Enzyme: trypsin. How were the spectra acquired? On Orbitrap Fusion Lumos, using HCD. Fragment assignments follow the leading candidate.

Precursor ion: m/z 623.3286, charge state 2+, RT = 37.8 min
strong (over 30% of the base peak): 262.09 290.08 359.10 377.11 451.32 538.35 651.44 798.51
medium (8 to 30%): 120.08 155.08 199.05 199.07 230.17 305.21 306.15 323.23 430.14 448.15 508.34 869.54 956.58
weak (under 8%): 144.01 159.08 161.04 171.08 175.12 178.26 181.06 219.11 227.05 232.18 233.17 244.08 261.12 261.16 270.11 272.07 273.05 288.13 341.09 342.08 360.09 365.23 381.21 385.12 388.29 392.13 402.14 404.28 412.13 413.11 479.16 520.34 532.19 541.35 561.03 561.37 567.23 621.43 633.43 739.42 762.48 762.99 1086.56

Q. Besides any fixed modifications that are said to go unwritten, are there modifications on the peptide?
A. Yes, the following: carbamidomethylation on C1 and a TMTpro tag on K8.

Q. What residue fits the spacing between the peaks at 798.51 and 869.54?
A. Measured gap 71.03 versus residue mass 71.04: a match to alanine (A).

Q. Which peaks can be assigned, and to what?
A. y1 451.32; y2 538.35; y3 651.44; y4 798.51; y5 869.54; y6 956.58; b2 290.08; b3 377.11; b4 448.15; y2-H2O 520.34; y3-H2O 633.43; b2-H2O 272.07; b3-H2O 359.10; b4-H2O 430.14; a2 262.09; SA internal 159.08; AF internal 219.11; FL-CO internal 233.17; FL internal 261.16; SAF-H2O internal 288.13; SAF internal 306.15; Imm-F 120.08; whole tag 305.21

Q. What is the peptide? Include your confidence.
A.
  C(+57.02)ESAFLSK(+304.21) (confident)

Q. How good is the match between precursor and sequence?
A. The mass error is +2.5 ppm, as the calculated m/z is 623.3271.

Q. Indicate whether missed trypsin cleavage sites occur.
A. Zero missed sites.

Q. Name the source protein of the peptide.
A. Large ribosomal subunit protein eL24 (Rpl24, Q8BP67), residues 36 to 43.

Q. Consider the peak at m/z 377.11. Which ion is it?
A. Ion: b3. m/z: 377.11. Corresponds to the first 3 residues (CES), charge 1+.